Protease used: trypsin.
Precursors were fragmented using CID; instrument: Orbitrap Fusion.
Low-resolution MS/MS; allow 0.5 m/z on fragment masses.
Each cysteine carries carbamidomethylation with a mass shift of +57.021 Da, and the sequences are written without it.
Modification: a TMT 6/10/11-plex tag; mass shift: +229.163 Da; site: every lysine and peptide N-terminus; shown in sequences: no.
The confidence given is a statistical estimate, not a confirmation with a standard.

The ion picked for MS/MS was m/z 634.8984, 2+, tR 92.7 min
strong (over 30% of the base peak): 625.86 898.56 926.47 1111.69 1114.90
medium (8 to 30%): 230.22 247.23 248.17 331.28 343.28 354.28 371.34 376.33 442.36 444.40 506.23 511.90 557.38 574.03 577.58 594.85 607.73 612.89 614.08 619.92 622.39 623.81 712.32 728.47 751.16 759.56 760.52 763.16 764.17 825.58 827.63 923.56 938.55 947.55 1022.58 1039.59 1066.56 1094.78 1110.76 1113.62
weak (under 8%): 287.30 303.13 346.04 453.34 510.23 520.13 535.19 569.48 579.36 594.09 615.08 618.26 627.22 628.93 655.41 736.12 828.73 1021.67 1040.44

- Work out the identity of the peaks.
  y3 (371.34), y4 (442.36), y6 (655.41), y7 (712.32), y8 (825.58), y9 (938.55), b1 (331.28), b2 (444.40), b3 (557.38), b5 (728.47), b6 (827.63), b7 (898.56), b9 (1094.78), y3-NH3 (354.28), a1 (303.13), parent-H2O++ (625.86), b6 M+1 (828.73)

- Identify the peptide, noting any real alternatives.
  TLLGNVAPVR 99%

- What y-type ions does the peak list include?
  y3, y4, y6, y7, y8 and y9.

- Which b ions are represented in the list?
  b1, b2, b3, b5, b6, b7 and b9.